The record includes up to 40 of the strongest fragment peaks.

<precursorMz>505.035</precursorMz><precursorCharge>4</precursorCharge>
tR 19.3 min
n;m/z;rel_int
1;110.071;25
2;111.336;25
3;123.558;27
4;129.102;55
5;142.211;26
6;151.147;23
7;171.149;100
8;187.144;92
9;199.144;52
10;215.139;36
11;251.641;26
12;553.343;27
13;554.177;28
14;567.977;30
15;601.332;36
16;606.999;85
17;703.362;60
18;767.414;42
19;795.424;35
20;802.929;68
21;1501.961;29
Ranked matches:
1. VVTIAKGDRLPPTQEAGHK, probability 0.60
Neutral mass: 2016.111 Da
Fragment assignments:
mz,ion
110.071,Imm-H
129.102,y1-H2O
171.149,a2
187.144,TI-CO internal
199.144,b2
215.139,TI internal
606.999,y17^3
703.362,y13^2
767.414,y14^2
802.929,y15^2

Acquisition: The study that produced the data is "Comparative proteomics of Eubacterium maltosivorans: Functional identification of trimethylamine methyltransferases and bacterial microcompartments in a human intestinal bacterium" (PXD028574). The specimen is from Eubacterium maltosivorans. Eubacterium maltosivorans, a human gut bacterium, was grown on different quaternary amines (carnitine, choline, betaine) and a further condition to identify proteins such as trimethylamine methyltransferases and bacterial microcompartment proteins involved in their degradation. Each condition was done in two biological replicates and analysed by shotgun proteomics. The sample: material: cells; medium: basal medium with 2.5 g/L peptone and 2.5 g/L yeast extract; treatment: carnitine; dose: 20 mM; time: late exponential phase. Proteolysis was carried out with trypsin. The measurements used Orbitrap Exploris 480 as the mass spectrometer and HCD for fragmentation.